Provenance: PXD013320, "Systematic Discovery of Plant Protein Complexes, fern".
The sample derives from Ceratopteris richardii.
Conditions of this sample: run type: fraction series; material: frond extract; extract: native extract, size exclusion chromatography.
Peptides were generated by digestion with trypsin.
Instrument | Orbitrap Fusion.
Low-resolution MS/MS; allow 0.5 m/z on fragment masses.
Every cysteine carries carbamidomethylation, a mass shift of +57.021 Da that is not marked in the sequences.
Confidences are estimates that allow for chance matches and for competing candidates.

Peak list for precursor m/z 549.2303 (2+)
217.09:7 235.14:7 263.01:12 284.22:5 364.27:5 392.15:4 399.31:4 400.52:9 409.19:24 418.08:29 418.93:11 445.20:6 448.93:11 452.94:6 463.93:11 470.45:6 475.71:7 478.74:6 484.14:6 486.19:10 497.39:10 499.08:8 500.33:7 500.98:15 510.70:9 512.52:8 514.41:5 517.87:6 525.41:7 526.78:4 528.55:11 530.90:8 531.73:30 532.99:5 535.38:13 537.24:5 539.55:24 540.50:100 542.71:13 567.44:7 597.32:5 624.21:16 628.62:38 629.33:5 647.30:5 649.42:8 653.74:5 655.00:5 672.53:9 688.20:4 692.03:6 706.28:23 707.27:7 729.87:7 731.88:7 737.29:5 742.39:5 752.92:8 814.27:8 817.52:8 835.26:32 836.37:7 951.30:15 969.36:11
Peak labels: {"235.14": "a2", "263.01": "b2", "284.22": "y2", "392.15": "b3", "409.19": "y7-H2O++", "418.08": "y7++", "475.71": "y8++", "486.19": "y4", "540.50": "precursor-H2O++", "688.20": "y6-H2O", "706.28": "y6", "707.27": "y6 iso1", "814.27": "b7", "835.26": "y7", "836.37": "y7 iso1", "951.30": "b8"}
Possible identities: {"FDEGYSDHK": "confident"}
Mods: none | Molecular formula: C48H64N12O18 | Calculated monoisotopic mass: 1096.4462 Da | Precursor mass error: -0.1 ppm | Measured neutral mass: 1096.446 Da | Order taken from the database: G4-Y5, S6-D7